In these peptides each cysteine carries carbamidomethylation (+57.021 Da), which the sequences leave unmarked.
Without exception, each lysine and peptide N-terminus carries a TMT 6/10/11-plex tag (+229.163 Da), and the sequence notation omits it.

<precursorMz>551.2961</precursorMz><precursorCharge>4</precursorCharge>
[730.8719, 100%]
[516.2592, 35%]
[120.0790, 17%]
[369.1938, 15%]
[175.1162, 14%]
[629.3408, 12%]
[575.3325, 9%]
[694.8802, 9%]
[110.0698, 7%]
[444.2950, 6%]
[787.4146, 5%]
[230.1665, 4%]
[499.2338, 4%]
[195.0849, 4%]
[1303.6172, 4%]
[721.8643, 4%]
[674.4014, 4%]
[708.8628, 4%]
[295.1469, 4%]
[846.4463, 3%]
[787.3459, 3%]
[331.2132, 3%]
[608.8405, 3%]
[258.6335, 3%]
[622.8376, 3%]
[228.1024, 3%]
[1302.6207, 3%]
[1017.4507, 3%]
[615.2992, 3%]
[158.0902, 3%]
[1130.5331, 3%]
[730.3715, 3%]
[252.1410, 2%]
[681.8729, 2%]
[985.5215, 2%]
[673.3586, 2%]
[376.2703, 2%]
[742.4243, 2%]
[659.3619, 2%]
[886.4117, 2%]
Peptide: TLMVGDRLETDILFGHR (99%)
Mods: only the fixed ones; Elemental formula: C94[13C]4H161N26[15N]O28S; Calculated mass: 2201.1830 Da; Share of listed intensity explained: 84%; Measured neutral mass: 2201.155 Da
Peak annotations:
- y1, 175.1162
- y3, 369.1938
- y4, 516.2592
- y4++, 258.6335
- y5, 629.3408
- y6, 742.4243
- b1, 331.2132
- b2, 444.2950
- b3, 575.3325
- b4, 674.4014
- b6, 846.4463
- b9++, 622.8376
- b10++, 673.3586
- b11++, 730.8719
- b12++, 787.4146
- y1-NH3, 158.0902
- y2-NH3, 295.1469
- y4-NH3, 499.2338
- b7-NH3, 985.5215
- b11-H2O++, 721.8643
- internal GH, 195.0849
- immonium H, 110.0698
- immonium F, 120.0790
- cleaved tag, 230.1665

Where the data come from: Origin (species): Mus musculus. Experimental condition: run type: fraction series; material: striatum; mixed conditions: vehicle + L-dopa and sitagliptin + L-dopa; fraction: fraction 11. Proteolysis: trypsin. Instrument = Orbitrap Exploris 240; fragmentation = HCD.